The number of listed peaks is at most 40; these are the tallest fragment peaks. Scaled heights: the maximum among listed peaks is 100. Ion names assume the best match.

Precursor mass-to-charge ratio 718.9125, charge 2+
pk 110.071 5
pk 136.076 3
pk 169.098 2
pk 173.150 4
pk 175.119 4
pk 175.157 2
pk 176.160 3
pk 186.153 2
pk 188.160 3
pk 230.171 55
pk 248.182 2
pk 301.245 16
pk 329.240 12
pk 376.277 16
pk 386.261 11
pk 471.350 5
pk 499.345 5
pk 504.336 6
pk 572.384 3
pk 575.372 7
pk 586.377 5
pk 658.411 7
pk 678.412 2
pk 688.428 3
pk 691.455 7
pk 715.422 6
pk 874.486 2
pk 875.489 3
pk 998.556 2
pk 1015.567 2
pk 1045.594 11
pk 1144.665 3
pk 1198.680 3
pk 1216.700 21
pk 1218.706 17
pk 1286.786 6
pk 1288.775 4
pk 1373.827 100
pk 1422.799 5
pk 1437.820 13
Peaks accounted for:
ion	m/z
y1	376.277
y2	504.336
y3	575.372
b1	329.240
b2	386.261
b3	499.345
b4	586.377
b5	715.422
y4-64	658.411
y6-64	874.486
a1	301.245
a3	471.350
cleaved tag	230.171
Rank 1: [+229.1629]-VGLSEM[+15.9949]AQK[+229.1629]
Assignment confidence: very strong
PTMs: a TMT 6/10/11-plex tag on the N-terminus, oxidation on M6 and a TMT 6/10/11-plex tag on K9; Precursor error: -0.4 ppm; Cleavages seen: 8 of 8; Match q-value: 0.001; Protein: ATPase family gene 2 protein homolog A (AFG2A, Q8NB90); Observed mass: 1435.810 Da; Residues the ladder does not order: none

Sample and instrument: Sample species: Homo sapiens. Experimental condition: strain: iPSC line with NKX2-1 GFP and SFTPC tdTomato reporters; material: iPSC-derived alveolar epithelial type 2 cells; genotype: doxycycline-inducible KRAS G12D in AAVS1; extract: whole proteome; tmt mix: doxycycline vs vehicle. The protease here was trypsin. The experiment used Q Exactive HF-X as its mass spectrometer. These are deconvoluted peaks, so an ion of higher charge, the precursor included, can appear at its 1+ m/z.